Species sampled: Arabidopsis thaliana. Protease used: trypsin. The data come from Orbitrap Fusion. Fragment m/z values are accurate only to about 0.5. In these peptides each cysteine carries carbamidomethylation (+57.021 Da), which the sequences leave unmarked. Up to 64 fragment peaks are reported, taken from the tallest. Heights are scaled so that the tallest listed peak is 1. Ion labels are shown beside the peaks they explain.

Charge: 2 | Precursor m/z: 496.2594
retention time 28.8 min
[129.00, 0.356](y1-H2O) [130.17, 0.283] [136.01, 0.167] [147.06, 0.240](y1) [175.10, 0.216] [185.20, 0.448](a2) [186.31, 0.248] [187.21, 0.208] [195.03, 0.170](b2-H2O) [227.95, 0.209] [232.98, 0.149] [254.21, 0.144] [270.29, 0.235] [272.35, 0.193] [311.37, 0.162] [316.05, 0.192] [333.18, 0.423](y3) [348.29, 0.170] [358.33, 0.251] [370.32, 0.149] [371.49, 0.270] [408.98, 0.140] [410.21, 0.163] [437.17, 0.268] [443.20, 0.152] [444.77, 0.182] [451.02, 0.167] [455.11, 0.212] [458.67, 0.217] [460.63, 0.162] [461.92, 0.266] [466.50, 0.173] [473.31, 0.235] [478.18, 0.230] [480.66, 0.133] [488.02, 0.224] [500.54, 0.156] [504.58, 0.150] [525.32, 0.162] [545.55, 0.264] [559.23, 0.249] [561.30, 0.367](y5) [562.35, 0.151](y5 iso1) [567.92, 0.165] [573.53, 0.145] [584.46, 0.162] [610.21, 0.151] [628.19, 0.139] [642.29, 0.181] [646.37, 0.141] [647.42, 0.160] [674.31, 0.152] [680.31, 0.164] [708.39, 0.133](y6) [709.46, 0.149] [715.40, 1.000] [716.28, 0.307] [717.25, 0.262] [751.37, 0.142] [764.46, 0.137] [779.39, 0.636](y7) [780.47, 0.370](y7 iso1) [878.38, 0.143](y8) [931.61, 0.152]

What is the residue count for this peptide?
Residue count: 9.

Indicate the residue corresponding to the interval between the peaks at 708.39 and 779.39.
gap=71.00; residue=alanine (A); residue mass=71.04

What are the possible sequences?
  LVAM[Oxidation]VEGEK [0.95]

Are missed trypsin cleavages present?
None present.

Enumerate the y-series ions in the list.
y1, y3, y5, y6, y7 and y8.

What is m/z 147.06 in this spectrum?
That peak, m/z 147.06, is y1: the last residue (K), charge 1+.